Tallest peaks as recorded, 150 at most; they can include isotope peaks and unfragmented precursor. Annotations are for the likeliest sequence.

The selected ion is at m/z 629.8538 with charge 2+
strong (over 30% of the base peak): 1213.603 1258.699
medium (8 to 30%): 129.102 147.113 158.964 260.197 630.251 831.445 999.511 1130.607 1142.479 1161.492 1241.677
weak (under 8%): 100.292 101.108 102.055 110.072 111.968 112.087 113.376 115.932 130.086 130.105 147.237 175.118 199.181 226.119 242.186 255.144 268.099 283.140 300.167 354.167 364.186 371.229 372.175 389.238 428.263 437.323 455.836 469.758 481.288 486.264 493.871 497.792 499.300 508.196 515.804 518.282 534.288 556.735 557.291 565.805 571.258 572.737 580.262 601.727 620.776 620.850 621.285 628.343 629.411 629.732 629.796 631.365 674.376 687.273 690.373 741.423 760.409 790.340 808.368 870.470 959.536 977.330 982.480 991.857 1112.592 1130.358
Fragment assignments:
147.11  y1 +K
260.20  y2 +L
389.24  y3 +E
518.28  y4 +E
760.41  y6 +EI
831.45  y7 +A
959.54  y8 +K
1130.61  y10 +GN
565.81  y10^2
300.17  b3 +KGN
428.26  b4 +K
499.30  b5 +A
741.42  b7 +EI
870.47  b8 +E
999.51  b9 +E
1112.59  b10 +L
129.10  y1-H2O
130.09  y1-NH3
242.19  y2-H2O
371.23  y3-H2O
557.29  y10-NH3^2
283.14  b3-NH3
481.29  b5-H2O
982.48  b9-NH3
101.11  a1
620.85  precursor-H2O^2
1258.70  precursor
354.17  EIE-H2O internal
372.18  EIE internal
102.06  imm(E)
130.11  y1-H2O iso1
Likeliest peptide: KGNKAEIEELK (prob. 0.99)
Mods: none | Elemental formula: C54H95N15O19 | Theoretical neutral mass: 1257.6929 Da | Matched intensity: 59% | Bonds covered: 8 of 10 | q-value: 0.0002 | Protein match: Putative membrane protein (NVIE_013870, A0A060HPZ7) | Measured neutral mass: 1257.693 Da | Order not shown by the fragments: G2-N3, E6-I7

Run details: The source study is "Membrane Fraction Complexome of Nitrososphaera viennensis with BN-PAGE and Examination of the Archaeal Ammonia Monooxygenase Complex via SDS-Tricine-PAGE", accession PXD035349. Organism: Nitrososphaera viennensis EN76. The digestion used trypsin. The data come from Q Exactive HF. Fragment m/z values are singly charged equivalents where a charge could be assigned, and as recorded otherwise.